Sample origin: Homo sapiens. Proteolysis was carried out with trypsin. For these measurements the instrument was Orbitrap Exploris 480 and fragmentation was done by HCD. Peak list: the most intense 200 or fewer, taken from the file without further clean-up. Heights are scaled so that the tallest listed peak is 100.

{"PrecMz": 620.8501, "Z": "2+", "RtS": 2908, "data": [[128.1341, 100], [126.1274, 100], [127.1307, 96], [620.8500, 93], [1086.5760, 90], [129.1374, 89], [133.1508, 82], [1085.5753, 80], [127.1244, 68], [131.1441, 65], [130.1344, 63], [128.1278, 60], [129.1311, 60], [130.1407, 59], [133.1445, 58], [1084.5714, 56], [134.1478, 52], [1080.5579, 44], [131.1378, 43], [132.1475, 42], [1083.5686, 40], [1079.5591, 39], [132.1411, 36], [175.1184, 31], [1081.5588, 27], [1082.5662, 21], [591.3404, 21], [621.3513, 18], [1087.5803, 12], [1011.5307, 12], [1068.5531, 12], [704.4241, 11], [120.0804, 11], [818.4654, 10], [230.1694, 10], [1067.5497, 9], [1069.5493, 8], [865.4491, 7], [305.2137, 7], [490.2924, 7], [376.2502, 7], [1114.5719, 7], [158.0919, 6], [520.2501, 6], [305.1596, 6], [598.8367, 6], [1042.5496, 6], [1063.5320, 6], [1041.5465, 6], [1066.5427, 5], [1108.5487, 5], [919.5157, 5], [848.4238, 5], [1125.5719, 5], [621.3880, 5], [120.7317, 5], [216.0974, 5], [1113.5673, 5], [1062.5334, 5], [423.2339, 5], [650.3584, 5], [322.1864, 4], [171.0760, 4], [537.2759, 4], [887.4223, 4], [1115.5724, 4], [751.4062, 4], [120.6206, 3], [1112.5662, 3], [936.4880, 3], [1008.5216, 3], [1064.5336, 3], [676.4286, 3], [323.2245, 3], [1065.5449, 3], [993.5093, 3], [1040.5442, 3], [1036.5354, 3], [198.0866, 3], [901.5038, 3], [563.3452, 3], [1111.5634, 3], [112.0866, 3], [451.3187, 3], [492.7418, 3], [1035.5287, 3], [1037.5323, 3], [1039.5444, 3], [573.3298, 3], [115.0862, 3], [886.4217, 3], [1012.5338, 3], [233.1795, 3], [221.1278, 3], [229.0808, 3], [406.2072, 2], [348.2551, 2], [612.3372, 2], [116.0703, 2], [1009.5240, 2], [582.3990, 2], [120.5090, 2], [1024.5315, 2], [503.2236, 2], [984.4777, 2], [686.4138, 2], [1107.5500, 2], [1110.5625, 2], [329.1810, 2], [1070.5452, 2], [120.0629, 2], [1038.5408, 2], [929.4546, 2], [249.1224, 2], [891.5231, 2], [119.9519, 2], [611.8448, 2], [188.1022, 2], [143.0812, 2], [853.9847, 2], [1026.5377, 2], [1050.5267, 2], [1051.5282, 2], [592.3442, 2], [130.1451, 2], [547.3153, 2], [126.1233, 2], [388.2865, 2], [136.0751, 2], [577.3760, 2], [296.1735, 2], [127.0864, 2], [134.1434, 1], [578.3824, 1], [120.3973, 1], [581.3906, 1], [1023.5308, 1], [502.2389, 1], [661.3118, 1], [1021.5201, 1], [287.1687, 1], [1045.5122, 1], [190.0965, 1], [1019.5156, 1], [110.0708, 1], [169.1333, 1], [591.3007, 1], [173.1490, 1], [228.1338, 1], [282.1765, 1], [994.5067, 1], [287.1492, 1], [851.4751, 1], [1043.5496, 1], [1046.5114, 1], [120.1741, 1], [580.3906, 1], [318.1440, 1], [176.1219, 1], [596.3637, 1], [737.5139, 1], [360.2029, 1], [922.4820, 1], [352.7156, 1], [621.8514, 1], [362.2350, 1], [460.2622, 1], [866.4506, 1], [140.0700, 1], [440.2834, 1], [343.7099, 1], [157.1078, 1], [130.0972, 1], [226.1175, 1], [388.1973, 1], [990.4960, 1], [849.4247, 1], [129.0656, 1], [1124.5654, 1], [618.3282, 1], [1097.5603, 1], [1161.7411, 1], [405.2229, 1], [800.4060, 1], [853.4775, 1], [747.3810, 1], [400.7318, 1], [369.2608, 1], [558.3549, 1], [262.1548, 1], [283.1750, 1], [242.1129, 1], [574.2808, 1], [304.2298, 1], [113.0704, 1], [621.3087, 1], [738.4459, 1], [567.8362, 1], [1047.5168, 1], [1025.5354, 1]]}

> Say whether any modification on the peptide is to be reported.
Yes. Modification list: a TMTpro tag on the N-terminus.

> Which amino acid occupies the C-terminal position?
Arginine, i.e. R.

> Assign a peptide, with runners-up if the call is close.
(+304.21)-ANTINTFR (confidence 0.99)

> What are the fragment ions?
112.0866 immonium R-NH3
120.0804 immonium F
126.1233 reporter
126.1274 reporter
127.1244 reporter
127.1307 reporter
128.1278 reporter
128.1341 reporter
129.1311 reporter
129.1374 reporter
130.1344 reporter
130.1407 reporter
130.1451 reporter
131.1378 reporter
131.1441 reporter
132.1411 reporter
132.1475 reporter
133.1445 reporter
133.1508 reporter
134.1434 reporter
134.1478 reporter
157.1078 y1-H2O
158.0919 y1-NH3
175.1184 y1
176.1219 y1 M+1
305.1596 y2-NH3
305.2137 intact tag
322.1864 y2
329.1810 NTI internal
348.2551 a1
376.2502 b1
405.2229 y3-H2O
406.2072 y3-NH3
423.2339 y3
490.2924 b2
520.2501 y4-NH3
537.2759 y4
563.3452 a3
573.3298 b3-H2O
591.3404 b3
592.3442 b3 M+1
611.8448 precursor-H2O++
612.3372 precursor-NH3++
620.8500 precursor++
621.3513 precursor++ M+1
621.8514 precursor++ M+2
650.3584 y5
676.4286 a4
686.4138 b4-H2O
704.4241 b4
751.4062 y6
818.4654 b5
848.4238 y7-NH3
849.4247 y7-NH3 M+1
865.4491 y7
866.4506 y7 M+1
891.5231 a6
901.5038 b6-H2O
919.5157 b6

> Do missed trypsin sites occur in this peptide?
Zero missed sites.

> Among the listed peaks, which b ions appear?
b1, b2, b3, b4, b5 and b6.